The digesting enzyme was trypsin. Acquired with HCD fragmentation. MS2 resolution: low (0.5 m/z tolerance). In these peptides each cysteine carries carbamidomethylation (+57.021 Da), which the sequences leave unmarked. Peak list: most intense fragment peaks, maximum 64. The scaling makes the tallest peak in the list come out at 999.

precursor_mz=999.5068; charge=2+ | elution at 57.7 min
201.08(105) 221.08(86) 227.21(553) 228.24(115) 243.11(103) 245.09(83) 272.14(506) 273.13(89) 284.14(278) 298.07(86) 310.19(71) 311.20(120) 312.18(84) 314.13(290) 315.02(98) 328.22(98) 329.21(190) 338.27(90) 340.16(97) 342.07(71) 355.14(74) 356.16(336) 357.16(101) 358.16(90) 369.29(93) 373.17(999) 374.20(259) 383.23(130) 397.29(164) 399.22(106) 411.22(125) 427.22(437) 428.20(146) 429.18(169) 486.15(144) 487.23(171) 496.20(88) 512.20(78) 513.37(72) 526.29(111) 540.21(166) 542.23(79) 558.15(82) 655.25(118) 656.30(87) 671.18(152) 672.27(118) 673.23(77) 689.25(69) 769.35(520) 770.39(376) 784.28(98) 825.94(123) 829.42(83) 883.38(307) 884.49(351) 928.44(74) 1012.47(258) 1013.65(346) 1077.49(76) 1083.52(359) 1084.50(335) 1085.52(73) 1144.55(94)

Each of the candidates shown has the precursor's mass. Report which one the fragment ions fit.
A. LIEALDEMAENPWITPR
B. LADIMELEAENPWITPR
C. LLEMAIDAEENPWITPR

A - LIEALDEMAENPWITPR.

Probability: 99%
Peak identities:
- b2, 227.21
- y2, 272.14
- a3, 328.22
- y3-H2O, 355.14
- b3, 356.16
- b3 isotope, 357.16
- y3, 373.17
- y3 isotope, 374.20
- a4, 399.22
- b4, 427.22
- b4 isotope, 428.20
- y4, 486.15
- a5, 512.20
- b5, 540.21
- y9^2+, 542.23
- b6, 655.25
- y6, 769.35
- b7, 784.28
- y7, 883.38
- y8, 1012.47
- y9, 1083.52